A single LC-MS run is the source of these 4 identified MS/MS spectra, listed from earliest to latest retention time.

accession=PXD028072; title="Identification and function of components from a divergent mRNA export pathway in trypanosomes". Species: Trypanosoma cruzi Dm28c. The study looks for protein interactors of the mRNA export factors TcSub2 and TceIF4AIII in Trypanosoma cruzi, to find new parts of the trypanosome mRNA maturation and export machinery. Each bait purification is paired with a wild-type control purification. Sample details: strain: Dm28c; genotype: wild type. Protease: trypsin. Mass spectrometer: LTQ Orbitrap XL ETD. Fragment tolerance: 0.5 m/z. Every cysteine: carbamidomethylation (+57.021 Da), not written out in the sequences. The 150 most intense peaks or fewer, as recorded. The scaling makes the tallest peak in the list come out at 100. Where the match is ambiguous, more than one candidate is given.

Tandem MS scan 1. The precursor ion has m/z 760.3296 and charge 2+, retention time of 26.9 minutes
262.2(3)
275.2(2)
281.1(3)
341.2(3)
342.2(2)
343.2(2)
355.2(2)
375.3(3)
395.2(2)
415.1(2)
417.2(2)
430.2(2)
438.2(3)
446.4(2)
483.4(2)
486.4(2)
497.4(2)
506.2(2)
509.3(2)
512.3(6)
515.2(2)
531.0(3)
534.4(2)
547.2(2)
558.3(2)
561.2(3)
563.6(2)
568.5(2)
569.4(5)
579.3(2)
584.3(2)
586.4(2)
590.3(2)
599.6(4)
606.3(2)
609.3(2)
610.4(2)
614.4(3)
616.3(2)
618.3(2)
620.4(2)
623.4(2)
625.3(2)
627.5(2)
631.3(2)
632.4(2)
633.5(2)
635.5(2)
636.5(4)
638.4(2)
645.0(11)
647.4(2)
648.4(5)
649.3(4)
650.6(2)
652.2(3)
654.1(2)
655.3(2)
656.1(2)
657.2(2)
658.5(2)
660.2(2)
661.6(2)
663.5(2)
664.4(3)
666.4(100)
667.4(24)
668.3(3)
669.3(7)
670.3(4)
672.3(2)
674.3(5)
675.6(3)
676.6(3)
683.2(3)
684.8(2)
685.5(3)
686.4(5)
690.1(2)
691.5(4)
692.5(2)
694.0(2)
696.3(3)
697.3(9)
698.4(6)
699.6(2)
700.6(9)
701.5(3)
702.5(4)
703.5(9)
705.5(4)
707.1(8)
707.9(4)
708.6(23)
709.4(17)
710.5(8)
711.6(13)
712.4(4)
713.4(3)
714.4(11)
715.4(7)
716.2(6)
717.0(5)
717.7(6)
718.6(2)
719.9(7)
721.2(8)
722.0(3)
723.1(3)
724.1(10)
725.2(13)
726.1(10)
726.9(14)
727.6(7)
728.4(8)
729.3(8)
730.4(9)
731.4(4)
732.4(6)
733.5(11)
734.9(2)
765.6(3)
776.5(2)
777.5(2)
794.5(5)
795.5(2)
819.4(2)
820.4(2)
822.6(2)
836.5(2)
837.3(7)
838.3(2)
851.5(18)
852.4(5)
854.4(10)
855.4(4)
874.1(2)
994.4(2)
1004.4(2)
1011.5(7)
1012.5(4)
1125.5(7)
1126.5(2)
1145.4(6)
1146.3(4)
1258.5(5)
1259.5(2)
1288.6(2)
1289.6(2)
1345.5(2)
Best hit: ACYNCGQPGHLSR
Probability: 99%
Peak annotations: 262.2 y2; 375.3 y3; 509.3 b4; 512.3 y4; 569.4 y5; 645.0 y11^2; 648.4 y6-H2O; 652.2 b5-NH3; 666.4 y6; 667.4 y6 13C; 669.3 b5; 725.2 y12^2; 776.5 y7-H2O; 794.5 y7; 795.5 y7 13C; 837.3 b7-NH3; 838.3 b7-NH3 13C; 851.5 y8; 852.4 y8 13C; 854.4 b7; 855.4 b7 13C; 1011.5 y9; 1012.5 y9 13C; 1125.5 y10; 1126.5 y10 13C; 1145.4 b10; 1146.3 b10 13C; 1258.5 b11; 1259.5 b11 13C; 1288.6 y11; 1289.6 y11 13C; 1345.5 b12

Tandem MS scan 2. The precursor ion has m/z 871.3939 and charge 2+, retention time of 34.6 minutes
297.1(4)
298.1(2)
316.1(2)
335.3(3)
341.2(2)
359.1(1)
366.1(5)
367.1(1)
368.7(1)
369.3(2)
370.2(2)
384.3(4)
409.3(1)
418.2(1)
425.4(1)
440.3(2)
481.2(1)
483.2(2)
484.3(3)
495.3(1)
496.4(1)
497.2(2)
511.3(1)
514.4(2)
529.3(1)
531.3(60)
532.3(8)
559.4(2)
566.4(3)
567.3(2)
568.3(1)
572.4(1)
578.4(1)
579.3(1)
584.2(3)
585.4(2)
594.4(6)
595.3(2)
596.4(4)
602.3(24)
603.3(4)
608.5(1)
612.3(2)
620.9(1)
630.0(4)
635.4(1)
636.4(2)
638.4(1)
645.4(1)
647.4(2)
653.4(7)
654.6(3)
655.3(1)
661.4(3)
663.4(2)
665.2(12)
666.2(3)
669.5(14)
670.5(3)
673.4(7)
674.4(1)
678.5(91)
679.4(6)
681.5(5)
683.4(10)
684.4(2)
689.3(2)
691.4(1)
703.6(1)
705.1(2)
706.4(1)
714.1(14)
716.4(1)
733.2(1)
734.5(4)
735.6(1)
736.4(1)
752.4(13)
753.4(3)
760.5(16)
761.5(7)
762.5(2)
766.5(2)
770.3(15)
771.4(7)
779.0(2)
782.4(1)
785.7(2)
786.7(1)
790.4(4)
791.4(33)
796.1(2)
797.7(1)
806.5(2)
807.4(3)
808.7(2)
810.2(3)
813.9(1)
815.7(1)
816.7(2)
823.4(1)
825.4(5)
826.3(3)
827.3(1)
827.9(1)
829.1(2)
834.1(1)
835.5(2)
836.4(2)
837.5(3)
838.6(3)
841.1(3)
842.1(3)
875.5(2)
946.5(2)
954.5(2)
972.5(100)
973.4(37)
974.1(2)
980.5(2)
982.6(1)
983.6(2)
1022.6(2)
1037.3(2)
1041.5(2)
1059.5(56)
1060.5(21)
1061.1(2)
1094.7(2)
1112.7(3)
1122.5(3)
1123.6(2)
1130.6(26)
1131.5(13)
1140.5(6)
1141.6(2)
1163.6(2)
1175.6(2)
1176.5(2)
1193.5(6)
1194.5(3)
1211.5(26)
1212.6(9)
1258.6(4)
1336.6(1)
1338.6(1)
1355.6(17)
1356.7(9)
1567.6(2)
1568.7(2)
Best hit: EADAPQASPDSAAPVCR
Probability: 99%
Peak annotations: 316.1 b3; 335.3 y2; 484.3 b5; 531.3 y4; 532.3 y4 13C; 594.4 b6-H2O; 602.3 y5; 603.3 y5 13C; 665.2 b7-H2O; 666.2 b7-H2O 13C; 669.5 y13-H2O^2; 673.4 y6; 674.4 y6 13C; 678.5 y13^2; 683.4 b7; 684.4 b7 13C; 714.1 y14^2; 752.4 b8-H2O; 760.5 y7; 761.5 y7 13C; 770.3 b8; 972.5 y9; 973.4 y9 13C; 1059.5 y10; 1060.5 y10 13C; 1122.5 b12-H2O; 1123.6 b12-H2O 13C; 1130.6 y11; 1131.5 y11 13C; 1140.5 b12; 1141.6 b12 13C; 1193.5 b13-H2O; 1211.5 b13; 1212.6 b13 13C; 1258.6 y12; 1355.6 y13; 1356.7 y13 13C; 1567.6 b16; 1568.7 b16 13C

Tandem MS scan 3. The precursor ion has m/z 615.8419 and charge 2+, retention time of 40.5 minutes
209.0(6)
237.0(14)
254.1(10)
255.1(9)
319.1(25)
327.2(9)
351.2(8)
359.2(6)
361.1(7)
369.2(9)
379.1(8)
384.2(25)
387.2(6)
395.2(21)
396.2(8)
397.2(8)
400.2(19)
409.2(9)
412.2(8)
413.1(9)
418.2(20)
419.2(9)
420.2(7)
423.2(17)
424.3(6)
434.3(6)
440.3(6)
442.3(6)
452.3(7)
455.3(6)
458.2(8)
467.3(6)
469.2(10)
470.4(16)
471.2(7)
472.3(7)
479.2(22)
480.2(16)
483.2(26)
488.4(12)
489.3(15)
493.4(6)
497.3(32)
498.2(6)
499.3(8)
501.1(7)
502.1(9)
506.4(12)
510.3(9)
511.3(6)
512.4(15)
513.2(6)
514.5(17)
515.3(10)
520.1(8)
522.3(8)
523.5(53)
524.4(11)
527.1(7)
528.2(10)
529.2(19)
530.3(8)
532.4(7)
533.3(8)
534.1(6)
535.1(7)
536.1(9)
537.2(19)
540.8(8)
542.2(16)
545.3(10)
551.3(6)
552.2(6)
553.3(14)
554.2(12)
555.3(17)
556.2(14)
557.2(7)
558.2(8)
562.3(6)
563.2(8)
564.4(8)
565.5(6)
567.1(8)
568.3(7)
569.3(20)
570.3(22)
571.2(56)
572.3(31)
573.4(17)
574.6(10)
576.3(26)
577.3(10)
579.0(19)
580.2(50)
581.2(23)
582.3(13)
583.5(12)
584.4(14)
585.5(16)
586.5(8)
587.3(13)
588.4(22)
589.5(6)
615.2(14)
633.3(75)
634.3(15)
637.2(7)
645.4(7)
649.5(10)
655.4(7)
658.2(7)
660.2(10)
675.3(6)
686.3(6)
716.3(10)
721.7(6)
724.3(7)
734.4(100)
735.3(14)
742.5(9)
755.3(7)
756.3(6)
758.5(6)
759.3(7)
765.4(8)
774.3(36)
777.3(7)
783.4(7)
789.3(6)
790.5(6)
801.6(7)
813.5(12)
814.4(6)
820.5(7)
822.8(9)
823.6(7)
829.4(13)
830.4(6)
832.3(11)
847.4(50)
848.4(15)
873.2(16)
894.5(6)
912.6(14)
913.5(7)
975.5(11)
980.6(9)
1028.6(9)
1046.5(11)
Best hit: ALAQLTGSAVGSR
Probability: 99%
Peak annotations: 319.1 y3; 384.2 b4; 400.2 y4-H2O; 418.2 y4; 469.2 a5; 479.2 b5-H2O; 488.4 y10^2; 489.3 y5; 497.3 b5; 498.2 b5 13C; 523.5 y11^2; 558.2 y6-H2O; 571.2 y12-H2O^2; 576.3 y6; 577.3 y6 13C; 580.2 y12^2 or b6-H2O; 633.3 y7; 634.3 y7 13C; 637.2 b7-H2O; 655.4 b7; 716.3 y8-H2O; 724.3 b8-H2O; 734.4 y8; 735.3 y8 13C; 742.5 b8; 813.5 b9; 814.4 b9 13C; 829.4 y9-H2O; 847.4 y9; 848.4 y9 13C; 894.5 b10-H2O; 912.6 b10; 913.5 b10 13C; 975.5 y10; 1046.5 y11

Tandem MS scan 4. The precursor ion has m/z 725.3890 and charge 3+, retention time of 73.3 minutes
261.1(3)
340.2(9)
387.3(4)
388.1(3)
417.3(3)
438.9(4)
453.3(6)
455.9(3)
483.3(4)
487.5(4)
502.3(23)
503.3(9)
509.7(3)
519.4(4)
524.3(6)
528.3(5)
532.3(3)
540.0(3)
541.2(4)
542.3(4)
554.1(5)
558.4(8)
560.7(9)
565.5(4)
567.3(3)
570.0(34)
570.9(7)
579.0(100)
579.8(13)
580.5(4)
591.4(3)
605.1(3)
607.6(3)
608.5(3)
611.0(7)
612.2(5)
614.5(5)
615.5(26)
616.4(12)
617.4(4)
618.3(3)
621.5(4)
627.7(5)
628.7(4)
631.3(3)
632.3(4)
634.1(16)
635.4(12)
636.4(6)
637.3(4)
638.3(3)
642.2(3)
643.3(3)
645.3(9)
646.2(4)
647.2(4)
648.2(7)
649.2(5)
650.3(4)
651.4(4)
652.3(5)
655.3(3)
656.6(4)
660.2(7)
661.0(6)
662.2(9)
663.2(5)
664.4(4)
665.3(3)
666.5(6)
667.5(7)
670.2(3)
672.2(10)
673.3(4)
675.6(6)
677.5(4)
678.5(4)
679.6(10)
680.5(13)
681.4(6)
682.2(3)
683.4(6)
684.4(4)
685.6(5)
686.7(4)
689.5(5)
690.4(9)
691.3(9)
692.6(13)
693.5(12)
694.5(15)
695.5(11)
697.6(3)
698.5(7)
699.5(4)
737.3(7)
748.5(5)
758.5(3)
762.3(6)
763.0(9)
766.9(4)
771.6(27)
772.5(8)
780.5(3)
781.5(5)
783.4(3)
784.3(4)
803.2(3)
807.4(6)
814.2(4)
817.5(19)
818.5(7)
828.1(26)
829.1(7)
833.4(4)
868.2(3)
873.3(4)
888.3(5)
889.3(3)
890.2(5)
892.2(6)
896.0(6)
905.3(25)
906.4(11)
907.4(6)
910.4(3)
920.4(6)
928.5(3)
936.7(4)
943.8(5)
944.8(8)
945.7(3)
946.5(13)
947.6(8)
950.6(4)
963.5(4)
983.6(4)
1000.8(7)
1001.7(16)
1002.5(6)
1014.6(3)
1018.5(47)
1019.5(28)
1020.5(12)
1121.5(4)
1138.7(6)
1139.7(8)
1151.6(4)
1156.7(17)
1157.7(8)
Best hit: FLICQNEIPLETTLDVLR
Probability: 90%
Peak annotations: 261.1 b2; 387.3 y3; 502.3 y4; 503.3 y4 13C; 558.4 b9^2; 570.0 y10-H2O^2; 579.0 y10^2; 615.5 y5; 616.4 y5 13C; 635.4 y11^2; 645.3 b5-NH3; 646.2 b5-NH3 13C; 662.2 b5; 663.2 b5 13C; 679.6 b11^2; 771.6 b13-H2O^2; 817.5 y7; 818.5 y7 13C; 828.1 b14-H2O^2; 905.3 b7; 906.4 b7 13C; 946.5 y8; 947.6 y8 13C; 1018.5 b8; 1019.5 b8 13C; 1139.7 y10-NH3; 1156.7 y10; 1157.7 y10 13C